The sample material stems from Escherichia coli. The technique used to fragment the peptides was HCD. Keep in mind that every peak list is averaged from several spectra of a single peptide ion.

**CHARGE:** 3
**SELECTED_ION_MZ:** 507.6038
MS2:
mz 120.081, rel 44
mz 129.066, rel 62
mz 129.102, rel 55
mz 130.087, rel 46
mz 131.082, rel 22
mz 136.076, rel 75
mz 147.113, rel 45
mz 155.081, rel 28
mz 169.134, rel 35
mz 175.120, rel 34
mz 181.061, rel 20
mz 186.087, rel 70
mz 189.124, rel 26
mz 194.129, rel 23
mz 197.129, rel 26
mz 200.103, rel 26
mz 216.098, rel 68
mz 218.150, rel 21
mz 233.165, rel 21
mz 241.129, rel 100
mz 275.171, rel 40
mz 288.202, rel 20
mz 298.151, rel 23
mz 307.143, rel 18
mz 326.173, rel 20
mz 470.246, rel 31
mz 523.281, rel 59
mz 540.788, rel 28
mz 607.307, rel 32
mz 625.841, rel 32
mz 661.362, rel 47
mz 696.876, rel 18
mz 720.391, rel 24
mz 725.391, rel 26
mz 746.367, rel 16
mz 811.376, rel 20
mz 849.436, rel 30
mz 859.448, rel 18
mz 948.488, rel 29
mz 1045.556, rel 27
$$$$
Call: SQFIPVELHHASR
Conf.: 0.99
Modifications: none
Intensity explained: 26%
Residues the ladder does not order: S1-Q2, F3-I4, P5-V6, H10-S12
Annotated peaks: imm. F = 120.081 | y1+ = 175.120 | b2+ = 216.098 | internal-PVE = 326.173 | y4+ = 470.246 | y9++ = 523.281 | y5+ = 607.307 | y6+ = 720.391 | y7+ = 849.436 | y9+ = 1045.556